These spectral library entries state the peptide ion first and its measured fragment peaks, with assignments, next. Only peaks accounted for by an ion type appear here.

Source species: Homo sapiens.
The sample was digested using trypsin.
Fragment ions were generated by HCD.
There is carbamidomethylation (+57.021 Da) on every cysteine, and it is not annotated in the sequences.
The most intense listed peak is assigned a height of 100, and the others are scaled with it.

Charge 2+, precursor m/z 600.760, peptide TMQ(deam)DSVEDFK
102.056 2 E immonium
104.053 9 M immonium
120.081 6 F immonium
129.103 12 y1-H2O
130.086 6 y1-NH3
147.113 11 y1
159.113 2 internal SV-CO
187.108 3 internal SV
201.124 2 internal VE-CO
205.101 100 a2
215.085 2 b2-H2O
229.119 2 internal VE
233.096 28 b2
245.077 4 internal Q(deam)D
261.091 5 internal MQ(deam)
276.171 4 y2-H2O
284.125 4 internal DSV-H2O
294.182 38 y2
302.135 2 internal DSV
314.099 5 internal Q(deam)DS-H2O
332.109 4 internal Q(deam)DS
344.146 3 internal VED
362.137 3 b3
376.118 2 internal MQ(deam)D
391.199 2 y3-H2O
409.209 18 y3
431.178 8 internal Q(deam)DSV
520.241 5 y4-H2O
538.252 20 y4
637.320 8 y5
724.352 23 y6
821.366 2 y7-H2O
839.379 34 y7
950.411 21 y8-H2O
968.422 71 y8
1099.463 6 y9
Certainty: very strong, 99%